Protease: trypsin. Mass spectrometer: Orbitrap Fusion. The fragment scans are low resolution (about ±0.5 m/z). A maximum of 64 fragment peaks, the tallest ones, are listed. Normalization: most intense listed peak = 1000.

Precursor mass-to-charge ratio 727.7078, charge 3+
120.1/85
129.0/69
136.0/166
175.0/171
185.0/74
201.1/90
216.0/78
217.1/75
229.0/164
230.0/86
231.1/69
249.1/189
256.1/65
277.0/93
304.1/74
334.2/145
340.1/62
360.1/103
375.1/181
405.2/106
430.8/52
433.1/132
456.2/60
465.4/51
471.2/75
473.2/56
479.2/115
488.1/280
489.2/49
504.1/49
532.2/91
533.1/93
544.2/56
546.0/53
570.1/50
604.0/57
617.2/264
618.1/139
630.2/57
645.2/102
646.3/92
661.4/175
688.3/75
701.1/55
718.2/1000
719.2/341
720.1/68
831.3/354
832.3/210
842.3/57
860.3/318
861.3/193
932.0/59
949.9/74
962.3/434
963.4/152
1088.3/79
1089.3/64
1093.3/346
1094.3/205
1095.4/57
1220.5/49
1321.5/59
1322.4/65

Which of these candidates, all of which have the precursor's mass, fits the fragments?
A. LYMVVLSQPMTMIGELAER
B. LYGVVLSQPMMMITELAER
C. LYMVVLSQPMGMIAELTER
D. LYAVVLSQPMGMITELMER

The peptide is LYGVVLSQPMMMITELAER (B).

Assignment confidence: 0.99
Fragment annotation: 136.0 = imm. Y; 175.0 = y1; 249.1 = a2; 277.0 = b2; 304.1 = y2; 334.2 = b3; 360.1 = y6^2; 375.1 = y3; 405.2 = a4; 433.1 = b4; 479.2 = b9^2; 488.1 = y4; 489.2 = y4 M+1; 532.2 = b5; 617.2 = y5; 618.1 = y5 M+1; 645.2 = b6; 661.4 = y11^2; 701.1 = y6-17; 718.2 = y6; 719.2 = y6 M+1; 831.3 = y7; 832.3 = y7 M+1; 842.3 = b8-18; 860.3 = b8; 861.3 = b8 M+1; 962.3 = y8; 963.4 = y8 M+1; 1088.3 = b10; 1089.3 = b10 M+1; 1093.3 = y9; 1094.3 = y9 M+1; 1321.5 = y11